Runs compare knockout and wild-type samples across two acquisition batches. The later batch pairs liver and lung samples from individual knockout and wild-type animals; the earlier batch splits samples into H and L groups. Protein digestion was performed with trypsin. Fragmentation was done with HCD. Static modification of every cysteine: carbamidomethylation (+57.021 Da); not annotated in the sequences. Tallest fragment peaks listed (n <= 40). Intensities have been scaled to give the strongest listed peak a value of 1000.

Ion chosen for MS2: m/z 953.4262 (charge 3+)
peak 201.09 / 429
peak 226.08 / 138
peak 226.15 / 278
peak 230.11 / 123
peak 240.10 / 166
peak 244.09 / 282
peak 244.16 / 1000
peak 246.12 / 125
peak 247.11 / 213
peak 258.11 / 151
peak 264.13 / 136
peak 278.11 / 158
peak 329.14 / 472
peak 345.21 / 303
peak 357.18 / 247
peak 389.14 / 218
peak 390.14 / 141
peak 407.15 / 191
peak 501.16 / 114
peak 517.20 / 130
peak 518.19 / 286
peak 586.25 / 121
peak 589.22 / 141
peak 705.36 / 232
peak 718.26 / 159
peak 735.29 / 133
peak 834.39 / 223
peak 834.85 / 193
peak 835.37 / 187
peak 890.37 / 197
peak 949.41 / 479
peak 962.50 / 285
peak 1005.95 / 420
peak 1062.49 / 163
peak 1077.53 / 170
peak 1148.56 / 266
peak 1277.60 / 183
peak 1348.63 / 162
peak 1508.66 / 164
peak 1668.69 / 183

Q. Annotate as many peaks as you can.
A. 201.09: b2, 226.08: int(NE-H2O), 226.15: y2-H2O, 230.11: int(TQ), 240.10: int(EQ-H2O), 244.09: int(NE), 244.16: y2, 258.11: int(EQ), 278.11: int(YN), 329.14: b3, 345.21: y3, 357.18: int(NEI), 389.14: int(YNE-H2O), 407.15: int(YNE), 589.22: b5-NH3, 705.36: y6, 718.26: b6-NH3, 735.29: b6, 834.39: y7, 834.85: y14 2+, 890.37: y15-NH3 2+, 949.41: y16 2+, 962.50: y8, 1005.95: y17 2+, 1062.49: b9, 1077.53: y9, 1148.56: y10, 1277.60: y11, 1348.63: y12, 1508.66: y13, 1668.69: y14

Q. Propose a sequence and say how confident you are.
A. AEQYNEILTQCCAEADKESCLTPK (secure)

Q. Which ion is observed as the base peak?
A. The ion at m/z 244.16 is y2, corresponding to the last 2 residues (PK), charge 1+.

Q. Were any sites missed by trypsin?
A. Number missed: 1, directly after K17.

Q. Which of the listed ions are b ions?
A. b2, b3, b6 and b9.

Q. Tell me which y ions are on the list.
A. y2, y3, y6, y7, y8, y9, y10, y11, y12, y13, y14, y16 and y17.